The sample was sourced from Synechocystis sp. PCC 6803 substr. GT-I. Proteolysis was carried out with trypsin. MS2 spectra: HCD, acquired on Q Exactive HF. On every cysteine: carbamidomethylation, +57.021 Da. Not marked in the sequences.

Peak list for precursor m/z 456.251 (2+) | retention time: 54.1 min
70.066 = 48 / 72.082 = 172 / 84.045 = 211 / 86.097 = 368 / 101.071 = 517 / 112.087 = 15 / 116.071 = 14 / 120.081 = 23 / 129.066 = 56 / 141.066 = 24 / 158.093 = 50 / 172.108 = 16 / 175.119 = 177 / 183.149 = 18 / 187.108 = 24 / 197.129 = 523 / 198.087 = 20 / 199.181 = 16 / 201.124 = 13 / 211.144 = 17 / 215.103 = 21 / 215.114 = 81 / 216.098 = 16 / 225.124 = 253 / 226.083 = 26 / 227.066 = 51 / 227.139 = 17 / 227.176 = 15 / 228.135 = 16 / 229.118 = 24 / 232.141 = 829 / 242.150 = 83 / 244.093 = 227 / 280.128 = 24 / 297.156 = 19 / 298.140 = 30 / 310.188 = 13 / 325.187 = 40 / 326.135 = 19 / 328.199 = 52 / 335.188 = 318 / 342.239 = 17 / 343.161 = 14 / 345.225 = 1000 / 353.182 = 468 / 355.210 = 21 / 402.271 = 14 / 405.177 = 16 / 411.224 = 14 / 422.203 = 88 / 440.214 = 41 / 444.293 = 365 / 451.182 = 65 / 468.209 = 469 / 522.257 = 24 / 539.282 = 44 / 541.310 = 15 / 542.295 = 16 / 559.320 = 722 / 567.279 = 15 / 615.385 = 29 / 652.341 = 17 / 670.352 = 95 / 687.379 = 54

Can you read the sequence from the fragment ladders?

The precursor ion (m/z 456.251, charge 2+) has a neutral mass of 910.487 Da.

y series from the C-terminal end, starting value H2O + H+ (19.018):
y1 175.119: +156.101 = R
y2 232.141: +57.022 = G
y3 345.225: +113.084 = L/I
y4 444.293: +99.068 = V
y5 559.320: +115.027 = D
y6 687.379: +128.059 = Q
From: last y ion; to: whole peptide (MH+); difference: 224.12 = a gap that this step does not resolve

Reading from the N-terminal end, the b series starts at a proton (1.007):
b(n) 225.124: +224.117 = a gap that this step does not resolve
b(n) 353.182: +128.058 = Q
b(n) 468.209: +115.027 = D
b(n) 567.279: +99.070 = V
From the end of the b ladder to the whole peptide (MH+, less water): 326.21 = a gap that this step does not resolve

The steps fix <224.117>QDVLGR, where a mass stands for residues that they leave open. Mass does not tell L from I, so L stands for either.

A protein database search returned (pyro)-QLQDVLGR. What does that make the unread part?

- (pyro)-QL: calculated 224.116, observed 224.117
Its calculated mass is 910.487 Da, and the precursor gives 910.487.

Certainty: confident
Peaks accounted for:
72.082: imm. V
84.045: a_1
86.097: imm. L/I
101.071: imm. Q
112.087: imm. R-17
158.093: y_1-17
175.119: y_1
187.108: int DV-28
197.129: a_2
215.103: int DV
215.114: y_2-17
216.098: int QD-28
225.124: b_2
232.141: y_2
242.150: int LQ
244.093: int QD
325.187: a_3
328.199: y_3-17
335.188: y_6-18^2+
343.161: int QDV
345.225: y_3
353.182: b_3
440.214: a_4
444.293: y_4
451.182: b_4-17
468.209: b_4
539.282: a_5
541.310: y_5-18
542.295: y_5-17
559.320: y_5
567.279: b_5
670.352: y_6-17
687.379: y_6